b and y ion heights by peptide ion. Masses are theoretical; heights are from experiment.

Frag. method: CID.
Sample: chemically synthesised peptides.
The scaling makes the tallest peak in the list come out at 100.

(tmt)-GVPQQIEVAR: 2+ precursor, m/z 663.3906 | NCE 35
(287.192,23.0) b1+
(345.224,12.0) y3+
(358.208,31.0) y6++
(386.260,41.0) b2+
(470.764,2.0) y8++
(474.267,4.0) y4+
(483.313,1.0) b3+
(587.351,4.0) y5+
(611.371,8.0) b4+
(715.410,3.0) y6+
(739.430,15.0) b5+
(843.468,2.0) y7+
(852.514,8.0) b6+
(940.521,100.0) y8+
(981.557,23.0) b7+
(1039.589,5.0) y9+
(1080.625,8.0) b8+
(1151.662,13.0) b9+

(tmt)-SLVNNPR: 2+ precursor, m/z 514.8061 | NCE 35
(175.119,11.0) y1+
(272.172,28.0) y2+
(300.167,3.0) y5++
(317.202,18.0) b1+
(356.709,6.0) y6++
(386.215,6.0) y3+
(430.286,29.0) b2+
(500.258,35.0) y4+
(529.355,29.0) b3+
(599.326,22.0) y5+
(643.398,47.0) b4+
(712.410,31.0) y6+
(757.441,100.0) b5+
(854.493,16.0) b6+

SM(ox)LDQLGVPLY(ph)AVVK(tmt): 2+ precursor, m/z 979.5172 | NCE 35
(348.159,1.0) b3+
(376.276,10.0) y1+
(463.186,2.0) b4+
(475.344,4.0) y2+
(574.413,2.0) y3+
(591.244,1.0) b5+
(645.450,3.0) y4+
(704.328,5.0) b6+
(748.428,1.0) y11++
(761.350,3.0) b7+
(805.941,1.0) y12++
(860.418,32.0) b8+
(862.483,3.0) y13++
(888.479,3.0) y5+
(936.001,5.0) y14++
(957.471,7.0) b9+
(1001.563,1.0) y6+
(1070.555,1.0) b10+
(1098.616,100.0) y7+
(1197.685,5.0) y8+
(1254.706,20.0) y9+
(1367.790,5.0) y10+
(1483.690,2.0) b13+
(1582.759,4.0) b14+